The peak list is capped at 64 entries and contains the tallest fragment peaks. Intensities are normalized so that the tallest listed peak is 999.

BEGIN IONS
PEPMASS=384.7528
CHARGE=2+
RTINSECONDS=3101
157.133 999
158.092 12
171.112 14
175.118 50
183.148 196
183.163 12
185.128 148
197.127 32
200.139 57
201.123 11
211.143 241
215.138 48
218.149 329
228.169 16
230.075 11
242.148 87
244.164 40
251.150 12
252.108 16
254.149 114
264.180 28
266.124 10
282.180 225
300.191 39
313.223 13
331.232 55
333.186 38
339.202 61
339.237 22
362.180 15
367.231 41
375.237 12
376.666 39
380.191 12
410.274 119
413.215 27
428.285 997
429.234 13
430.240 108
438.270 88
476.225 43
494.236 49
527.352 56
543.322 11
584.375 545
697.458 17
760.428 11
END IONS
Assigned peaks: 218.149 y2 | 331.232 y3 | 428.285 y4 | 527.352 y5 | 264.180 y5^2+ | 584.375 y6 | 697.458 y7 | 185.128 b2 | 242.148 b3 | 438.270 b5 | 200.139 y2-18 | 201.123 y2-17 | 313.223 y3-18 | 410.274 y4-18 | 157.133 a2 | 171.112 int(IG) | 183.148 int(PI-28) | 197.127 int(VP) | 211.143 int(PI) | 254.149 int(GVP) | 282.180 int(PIA) | 367.231 int(IGVP)
ID: AIGVPIAK (50%); or AIGVPLAK (50%)
I/L variants: identical fragment masses.

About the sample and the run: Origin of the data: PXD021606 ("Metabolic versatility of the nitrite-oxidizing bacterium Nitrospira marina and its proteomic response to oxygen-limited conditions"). The sample was taken from Nitrospira marina Nb-295. Proteolytic enzyme: trypsin. MS instrument: Q Exactive.